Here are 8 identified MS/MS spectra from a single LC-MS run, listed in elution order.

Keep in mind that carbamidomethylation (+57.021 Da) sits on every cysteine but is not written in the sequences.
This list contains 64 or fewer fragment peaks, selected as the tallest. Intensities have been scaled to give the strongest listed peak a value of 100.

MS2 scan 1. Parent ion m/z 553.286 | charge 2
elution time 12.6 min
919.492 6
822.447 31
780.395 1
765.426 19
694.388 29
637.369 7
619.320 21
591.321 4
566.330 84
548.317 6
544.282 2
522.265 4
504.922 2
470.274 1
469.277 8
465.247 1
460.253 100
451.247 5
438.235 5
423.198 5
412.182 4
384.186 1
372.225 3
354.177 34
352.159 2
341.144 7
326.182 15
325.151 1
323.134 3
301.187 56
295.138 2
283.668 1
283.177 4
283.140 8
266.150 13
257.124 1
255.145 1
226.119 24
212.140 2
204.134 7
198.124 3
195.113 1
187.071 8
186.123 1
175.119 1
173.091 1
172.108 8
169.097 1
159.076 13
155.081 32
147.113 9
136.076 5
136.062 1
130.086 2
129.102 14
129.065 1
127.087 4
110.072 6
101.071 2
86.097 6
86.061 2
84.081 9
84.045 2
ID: DAPGAGAPPAPGK
Conf.: 99%
Also possible: nothing close
Mods: none; Species: Homo sapiens; Order not fixed by the main ion series: D1-A2
Fragment matches:
mz,ion
460.253,y(11)^2
566.330,y(6)
301.187,y(3)
354.177,int. PGAGA
155.081,int. PG
822.447,y(10)
694.388,y(8)
226.119,int. APG
765.426,y(9)
129.102,y(1)-H2O
159.076,a(2)
266.150,int. APP
147.113,y(1)
84.081,imm. K-NH3
283.140,int. PGAG
187.071,b(2)
469.277,y(5)
204.134,y(2)
341.144,b(4)
637.369,y(7)
919.492,y(11)
283.177,y(3)-H2O
412.182,b(5)
127.087,int. PG-CO
372.225,y(4)
323.134,b(4)-H2O
101.071,int. GA-CO
130.086,y(1)-NH3
544.282,precursor-H2O^2
169.097,int. AP
283.668,y(6)^2
186.123,y(2)-H2O
195.113,int. PP
129.065,int. GA
257.124,int. GAGA
384.186,a(5)

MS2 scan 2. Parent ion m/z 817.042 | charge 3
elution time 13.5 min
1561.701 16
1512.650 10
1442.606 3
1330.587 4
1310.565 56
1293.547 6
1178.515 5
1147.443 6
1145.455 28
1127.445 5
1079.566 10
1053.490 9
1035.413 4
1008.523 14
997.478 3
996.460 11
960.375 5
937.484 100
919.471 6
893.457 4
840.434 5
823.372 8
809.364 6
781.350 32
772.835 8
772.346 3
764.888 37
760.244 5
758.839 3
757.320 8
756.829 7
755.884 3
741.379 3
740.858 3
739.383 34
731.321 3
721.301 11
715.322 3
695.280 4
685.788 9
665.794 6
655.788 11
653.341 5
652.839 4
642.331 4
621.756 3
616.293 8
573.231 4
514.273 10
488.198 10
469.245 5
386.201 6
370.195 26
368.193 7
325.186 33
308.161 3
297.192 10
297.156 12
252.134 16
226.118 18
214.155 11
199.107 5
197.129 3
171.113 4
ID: AKADPDCSN[+0.9840]GQPQAAPTPGAPQNR
Conf.: 90%
Also possible: nothing close
Mods: deamidation on N9; Species: Homo sapiens; Order not fixed by the main ion series: A1-D4, P5-N9, G10-Q11, G19-A20, P21-R24
Fragment matches:
mz,ion
937.484,y(9)
739.383,y(7)
1145.455,b(11)
370.195,y(7)^2
226.118,int. QP
1008.523,y(10)
297.156,int. PQA
721.301,b(14)^2
514.273,y(4)
1512.650,b(15)
1079.566,y(11)
685.788,b(13)^2
368.193,b(4)-H2O
756.829,b(15)^2
919.471,y(9)-H2O
386.201,b(4)
199.107,int. PT
469.245,y(9)^2
840.434,y(8)
653.341,y(13)^2 13C
1127.445,b(11)-H2O
960.375,b(9)
573.231,b(11)^2
652.839,y(13)^2
171.113,int. PT-CO
642.331,y(6)
621.756,b(12)^2

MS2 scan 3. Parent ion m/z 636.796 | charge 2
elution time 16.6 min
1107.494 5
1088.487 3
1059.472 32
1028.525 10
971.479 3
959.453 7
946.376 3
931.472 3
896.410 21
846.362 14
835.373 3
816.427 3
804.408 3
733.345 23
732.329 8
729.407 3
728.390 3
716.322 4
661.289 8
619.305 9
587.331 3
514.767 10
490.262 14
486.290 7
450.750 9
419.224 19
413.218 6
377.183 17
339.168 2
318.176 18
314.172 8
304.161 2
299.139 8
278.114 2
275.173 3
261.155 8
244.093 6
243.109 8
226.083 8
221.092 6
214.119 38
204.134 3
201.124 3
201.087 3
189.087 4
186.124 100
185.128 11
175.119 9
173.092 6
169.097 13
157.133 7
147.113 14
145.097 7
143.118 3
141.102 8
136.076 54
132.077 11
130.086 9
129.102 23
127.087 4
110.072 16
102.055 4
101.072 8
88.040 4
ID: NVYYNEATGNK
Conf.: 99%
Also possible: nothing close
Mods: none; Species: Homo sapiens; Order not fixed by the main ion series: N1-V2
Fragment matches:
mz,ion
186.124,a(2)
136.076,imm. Y
214.119,b(2)
1059.472,y(9)
733.345,y(7)
129.102,y(1)-H2O
896.410,y(8)
419.224,y(4)
318.176,y(3)
377.183,b(3)
147.113,y(1)
490.262,y(5)
130.086,y(1)-NH3
619.305,y(6)
261.155,y(2)
226.083,int. NE-H2O
145.097,int. AT-CO
173.092,int. AT
244.093,int. NE
102.055,imm. E
716.322,y(7)-NH3
201.087,int. EA
278.114,int. YN

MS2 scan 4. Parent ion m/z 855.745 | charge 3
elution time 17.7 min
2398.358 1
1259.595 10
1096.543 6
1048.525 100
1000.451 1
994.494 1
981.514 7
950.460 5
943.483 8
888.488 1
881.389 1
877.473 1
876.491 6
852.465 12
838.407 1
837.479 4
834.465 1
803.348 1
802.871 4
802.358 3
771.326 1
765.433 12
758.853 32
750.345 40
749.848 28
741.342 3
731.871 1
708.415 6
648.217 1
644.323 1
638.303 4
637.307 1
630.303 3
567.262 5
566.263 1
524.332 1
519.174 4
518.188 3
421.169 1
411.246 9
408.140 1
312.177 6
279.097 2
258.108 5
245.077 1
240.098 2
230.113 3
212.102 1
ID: FQQMWISKQEYDESGPSIVHR
Conf.: 99%
Also possible: nothing close
Mods: none; Order not fixed by the main ion series: F1-K8, Q9-E10, P16-S17, H20-R21
Fragment matches:
mz,ion
750.345,y(13)-NH3^2
758.853,y(13)^2
749.848,y(13)-H2O^2
852.465,y(8)
765.433,y(7)
1259.595,y(11)
411.246,y(3)
981.514,y(9)
312.177,y(2)
1096.543,y(10)
708.415,y(6)
258.108,int. QE
630.303,y(11)^2
230.113,int. QE-CO
279.097,int. YD
240.098,int. QE-H2O
408.140,int. EYD
421.169,int. QEY
834.465,y(8)-H2O
524.332,y(4)
245.077,int. DE

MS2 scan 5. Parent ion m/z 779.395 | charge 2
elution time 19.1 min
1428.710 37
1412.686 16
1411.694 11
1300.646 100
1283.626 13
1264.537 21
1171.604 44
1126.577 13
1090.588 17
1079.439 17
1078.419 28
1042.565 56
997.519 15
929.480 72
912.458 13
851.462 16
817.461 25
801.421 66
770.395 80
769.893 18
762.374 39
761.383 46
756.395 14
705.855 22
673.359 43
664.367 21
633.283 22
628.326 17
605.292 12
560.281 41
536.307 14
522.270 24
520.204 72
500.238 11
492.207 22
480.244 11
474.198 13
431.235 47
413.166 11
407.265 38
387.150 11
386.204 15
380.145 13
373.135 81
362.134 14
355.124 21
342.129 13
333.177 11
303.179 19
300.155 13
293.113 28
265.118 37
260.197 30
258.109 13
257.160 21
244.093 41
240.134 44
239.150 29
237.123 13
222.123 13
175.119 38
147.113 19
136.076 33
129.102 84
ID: KQEELQQLEQQR at M+1
Conf.: 90%
Also possible: nothing close
Mods: none; Species: Homo sapiens; Order not fixed by the main ion series: none
Fragment matches:
mz,ion
1300.646,y(10)
770.395,precursor-NH3^2
929.480,y(7)
801.421,y(6)
1042.565,y(8)
431.235,y(3)
240.134,b(2)-NH3
1171.604,y(9)
673.359,y(5)
560.281,y(4)
175.119,y(1)
1428.710,y(11)
239.150,b(2)-H2O
705.855,y(11)-H2O^2
257.160,b(2)
303.179,y(2)
769.893,precursor-H2O^2
628.326,b(5)
1412.686,y(11)-NH3 13C
386.204,b(3)
997.519,b(8)
756.395,b(6)
912.458,y(7)-NH3
1126.577,b(9)
258.109,int. QE
1283.626,y(10)-NH3
387.150,int. QEE
500.238,int. QEEL
1411.694,y(11)-NH3

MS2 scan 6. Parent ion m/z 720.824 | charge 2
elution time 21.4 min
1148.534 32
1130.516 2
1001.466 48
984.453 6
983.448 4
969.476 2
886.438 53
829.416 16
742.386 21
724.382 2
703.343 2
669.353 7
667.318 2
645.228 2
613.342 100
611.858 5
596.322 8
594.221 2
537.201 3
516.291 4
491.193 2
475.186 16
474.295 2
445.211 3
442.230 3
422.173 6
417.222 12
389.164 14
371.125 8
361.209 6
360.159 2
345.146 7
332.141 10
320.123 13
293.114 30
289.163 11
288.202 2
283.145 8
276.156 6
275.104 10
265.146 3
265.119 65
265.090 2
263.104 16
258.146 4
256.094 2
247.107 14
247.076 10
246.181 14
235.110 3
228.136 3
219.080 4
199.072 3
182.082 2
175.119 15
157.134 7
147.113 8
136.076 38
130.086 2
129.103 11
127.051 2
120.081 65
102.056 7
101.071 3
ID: EYFDGSEPVQNR
Conf.: 99%
Also possible: nothing close
Mods: none; Species: Homo sapiens; Order not fixed by the main ion series: E1-Y2
Fragment matches:
mz,ion
613.342,y(5)
120.081,imm. F
265.119,a(2)
886.438,y(8)
1001.466,y(9)
136.076,imm. Y
1148.534,y(10)
293.114,b(2)
742.386,y(6)
263.104,int. FD
829.416,y(7)
175.119,y(1)
320.123,int. FDG
417.222,y(3)
289.163,y(2)
275.104,b(2)-H2O
596.322,y(5)-NH3
102.056,a(1)
422.173,b(3)-H2O
983.448,y(9)-H2O
516.291,y(4)
537.201,b(4)-H2O
101.071,imm. Q
235.110,int. FD-CO
228.136,int. VQ
1130.516,y(10)-H2O
594.221,b(5)-H2O
724.382,y(6)-H2O

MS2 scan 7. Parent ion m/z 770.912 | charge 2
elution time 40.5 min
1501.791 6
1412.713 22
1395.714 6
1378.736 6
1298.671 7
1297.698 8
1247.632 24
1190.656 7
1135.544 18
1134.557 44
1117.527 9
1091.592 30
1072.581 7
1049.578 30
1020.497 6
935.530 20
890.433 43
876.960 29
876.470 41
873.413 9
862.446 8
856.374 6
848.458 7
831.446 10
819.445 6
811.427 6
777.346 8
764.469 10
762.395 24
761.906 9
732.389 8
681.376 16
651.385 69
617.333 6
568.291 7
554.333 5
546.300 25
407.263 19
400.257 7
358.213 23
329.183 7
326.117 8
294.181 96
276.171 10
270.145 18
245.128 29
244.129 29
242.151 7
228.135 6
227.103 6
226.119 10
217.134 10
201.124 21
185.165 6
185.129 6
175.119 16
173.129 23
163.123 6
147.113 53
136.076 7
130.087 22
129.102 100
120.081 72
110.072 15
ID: KDTFNGNLPFLFK
Conf.: 99%
Also possible: nothing close
Mods: none; Species: Homo sapiens; Order not fixed by the main ion series: T3-F4, G6-N7
Fragment matches:
mz,ion
129.102,y(1)-H2O
294.181,y(2)
120.081,imm. F
651.385,y(5)
147.113,y(1)
1134.557,b(10)
890.433,b(8)
1049.578,y(9)
244.129,b(2)
245.128,int. PF
762.395,precursor-NH3^2
1247.632,b(11)
358.213,int. LPF
1412.713,y(12)
130.087,y(1)-NH3
935.530,y(8)
407.263,y(3)
226.119,b(2)-H2O
764.469,y(6)
217.134,int. PF-CO
276.171,y(2)-H2O
1117.527,b(10)-NH3
761.906,precursor-H2O^2
873.413,b(8)-NH3
1297.698,y(11)
777.346,b(7)
228.135,int. NL
227.103,b(2)-NH3
554.333,y(4)

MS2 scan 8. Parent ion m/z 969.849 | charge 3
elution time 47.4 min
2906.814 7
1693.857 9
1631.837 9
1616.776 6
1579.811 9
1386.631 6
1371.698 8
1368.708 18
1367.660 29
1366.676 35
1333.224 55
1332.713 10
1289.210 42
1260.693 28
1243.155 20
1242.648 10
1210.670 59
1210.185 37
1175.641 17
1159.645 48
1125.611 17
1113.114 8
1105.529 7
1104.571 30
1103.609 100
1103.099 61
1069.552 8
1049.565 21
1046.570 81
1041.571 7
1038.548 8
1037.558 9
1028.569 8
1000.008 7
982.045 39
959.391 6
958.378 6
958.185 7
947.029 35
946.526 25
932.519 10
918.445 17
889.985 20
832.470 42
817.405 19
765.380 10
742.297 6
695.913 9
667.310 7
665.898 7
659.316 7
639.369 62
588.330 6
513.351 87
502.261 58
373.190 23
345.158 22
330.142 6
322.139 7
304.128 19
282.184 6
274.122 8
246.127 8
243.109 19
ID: GNASGTTLLEALDCILPPTRPTDKPLR at M+1
Conf.: 90%
Also possible: nothing close
Mods: only the fixed ones; Order not fixed by the main ion series: G1-A3, C14-I15, P17-D23, K24-R27
Fragment matches:
mz,ion
1103.609,y(19)^2 13C
513.351,y(4)
1046.570,y(18)^2
639.369,y(11)^2
1103.099,y(19)^2
1333.224,y(24)^2 13C
1159.645,y(20)^2
1289.210,y(23)^2
832.470,y(14)^2
982.045,y(17)^2
1210.185,y(21)^2
947.029,y(16)^2 13C
1260.693,y(22)^2
946.526,y(16)^2
889.985,y(15)^2
243.109,b(3)
1332.713,y(24)^2
1037.558,y(18)-H2O^2
695.913,y(12)^2
246.127,int. CI-CO
274.122,int. CI
1386.631,b(14)-NH3
330.142,b(4)

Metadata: Source organism: Homo sapiens. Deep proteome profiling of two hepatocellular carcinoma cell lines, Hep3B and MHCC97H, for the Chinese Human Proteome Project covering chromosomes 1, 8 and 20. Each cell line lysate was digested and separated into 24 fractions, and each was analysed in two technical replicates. Precursors were fragmented using HCD.